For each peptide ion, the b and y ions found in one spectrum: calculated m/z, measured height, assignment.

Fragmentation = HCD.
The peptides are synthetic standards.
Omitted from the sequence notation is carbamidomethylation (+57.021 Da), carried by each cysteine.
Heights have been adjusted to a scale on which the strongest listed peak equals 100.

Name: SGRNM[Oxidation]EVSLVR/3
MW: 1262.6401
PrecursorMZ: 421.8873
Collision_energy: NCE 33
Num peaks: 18
145.0608 2 b2
175.1190 29 y1
208.1060 1 b4++
274.1874 13 y2
281.6237 7 b5++
301.1619 3 b3
346.1451 9 b6++
387.2714 13 y3
415.2048 11 b4
474.3035 100 y4
560.3006 1 y9++
562.2402 10 b5
573.3719 21 y5
588.8113 3 y10++
691.2828 24 b6
702.4145 5 y6
790.3512 1 b7
877.3832 1 b8

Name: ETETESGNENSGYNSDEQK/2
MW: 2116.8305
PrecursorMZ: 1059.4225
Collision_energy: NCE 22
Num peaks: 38
147.1128 24 y1
231.0975 12 b2
275.1714 28 y2
360.1401 19 b3
404.2140 26 y3
461.1878 17 b4
519.2409 33 y4
590.2304 44 b5
606.2729 60 y5
677.2625 25 b6
720.3159 99 y6
734.2839 8 b7
764.8110 12 y14++
829.3323 19 y15++
848.3268 18 b8
879.8561 69 y16++
883.3792 32 y7
940.4007 69 y8
944.3774 51 y17++
977.3694 37 b9
994.9012 6 y18++
1027.4327 76 y9
1091.4124 29 b10
1141.4756 74 y10
1178.4443 23 b11
1235.4658 9 b12
1270.5182 32 y11
1384.5612 28 y12
1398.5292 25 b13
1441.5826 56 y13
1512.5721 20 b14
1528.6146 100 y14
1599.6041 8 b15
1657.6572 21 y15
1714.6311 10 b16
1758.7050 11 y16
1843.6737 9 b17
1971.7323 8 b18

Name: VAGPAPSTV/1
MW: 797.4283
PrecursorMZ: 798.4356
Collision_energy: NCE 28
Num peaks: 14
171.1128 1 b2
219.1339 4 y2
228.1343 2 b3
306.1660 2 y3
325.1870 3 b4
396.2242 23 b5
403.2187 100 y4
474.2558 3 y5
493.2769 3 b6
571.3086 16 y6
580.3090 5 b7
628.3301 43 y7
681.3566 6 b8
699.3672 7 y8

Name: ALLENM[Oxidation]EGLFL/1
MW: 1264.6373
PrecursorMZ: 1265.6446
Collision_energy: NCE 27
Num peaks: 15
185.1284 5 b2
279.1703 5 y2
298.2125 8 b3
427.2551 9 b4
541.2980 15 b5
578.3184 6 y5
688.3334 48 b6
725.3538 20 y6
817.3760 45 b7
839.3968 33 y7
874.3975 83 b8
968.4393 7 y8
987.4816 100 b9
1081.5234 13 y9
1134.5499 55 b10

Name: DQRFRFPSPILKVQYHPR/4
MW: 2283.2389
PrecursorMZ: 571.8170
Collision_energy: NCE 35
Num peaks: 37
137.0817 3 y3+++
175.1190 65 y1
205.1190 13 y3++
234.1224 3 y5+++
244.0928 9 b2
272.1717 85 y2
286.6506 8 y4++
345.5104 1 b8+++
350.6799 10 y5++
352.1854 23 b5++
400.2141 36 y6++
409.2306 55 y3
417.5838 8 y10+++
425.7196 8 b6++
464.2616 15 y7++
478.9454 4 y12+++
495.9490 2 b12+++
517.7620 44 b8++
520.8036 9 y8++
527.9682 2 y13+++
528.9718 35 b13+++
571.6580 47 b14+++
577.3456 5 y9++
622.8304 81 b10++
625.8720 21 y10++
629.0247 6 y15+++
669.3881 6 y11++
671.6987 20 b16+++
679.3724 100 b11++
700.3525 96 y5
717.9144 6 y12++
743.4199 76 b12++
792.9541 9 b13++
799.4210 51 y6
856.9834 4 b14++
927.5159 11 y7
1040.6000 4 y8

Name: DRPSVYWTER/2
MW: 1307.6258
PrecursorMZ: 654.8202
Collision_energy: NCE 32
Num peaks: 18
175.1190 19 y1
272.1353 16 b2
304.1616 1 y2
405.2092 2 y3
452.7192 1 b7++
456.2201 1 b4
519.2562 8 y8++
555.2885 2 b5
591.2885 4 y4
597.3067 100 y9++
718.3519 5 b6
754.3519 7 y5
853.4203 3 y6
904.4312 4 b7
940.4523 5 y7
1005.4789 2 b8
1037.5051 39 y8
1134.5215 8 b9